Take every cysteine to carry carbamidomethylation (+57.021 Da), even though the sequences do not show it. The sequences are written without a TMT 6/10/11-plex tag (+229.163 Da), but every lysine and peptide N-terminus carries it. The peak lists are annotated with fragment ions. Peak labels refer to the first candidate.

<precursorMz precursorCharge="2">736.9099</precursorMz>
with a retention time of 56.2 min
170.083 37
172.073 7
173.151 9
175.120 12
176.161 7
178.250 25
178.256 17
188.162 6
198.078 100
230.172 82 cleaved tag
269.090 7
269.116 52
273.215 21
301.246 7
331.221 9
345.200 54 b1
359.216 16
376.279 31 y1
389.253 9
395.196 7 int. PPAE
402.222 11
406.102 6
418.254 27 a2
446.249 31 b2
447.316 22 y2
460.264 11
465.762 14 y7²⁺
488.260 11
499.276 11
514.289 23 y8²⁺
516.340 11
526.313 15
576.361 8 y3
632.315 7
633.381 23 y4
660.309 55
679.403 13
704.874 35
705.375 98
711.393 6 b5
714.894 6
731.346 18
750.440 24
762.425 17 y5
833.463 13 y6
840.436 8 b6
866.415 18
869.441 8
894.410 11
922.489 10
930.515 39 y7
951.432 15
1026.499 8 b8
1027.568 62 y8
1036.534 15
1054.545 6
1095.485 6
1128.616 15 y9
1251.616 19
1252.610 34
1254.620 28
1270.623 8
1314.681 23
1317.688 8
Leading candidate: DTPPAEGEAK
Match confidence: high
Other possibilities: none
Chemical formula: C58[13C]8H107N13[15N]2O22 | Matched intensity: 36% | Backbone bonds with an ion: 9 of 9 | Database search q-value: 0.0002 | Source protein: AMP-dependent synthetase and ligase (Dhaf_3455, B8FQ12) | Location: 564-573 | Taxon: Desulfitobacterium hafniense | Order taken from the database: none
Another precursor seems to contribute: EEGDAYGM(+15.99)K, 2+, precursor 737.37. Ions: 488.260 -> b2, 660.309 -> b4, 731.346 -> b5, 894.410 -> b6, 951.432 -> b7

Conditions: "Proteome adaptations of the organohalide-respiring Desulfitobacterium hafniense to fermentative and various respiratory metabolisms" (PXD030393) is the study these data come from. Sample species: Desulfitobacterium hafniense DCB-2. Recorded for this sample: strain: DCB-2; material: cells; extract: OFF-Gel peptide fraction; fraction: 01. Enzyme: trypsin. Mass spectrometer Orbitrap Fusion Lumos, fragmentation HCD.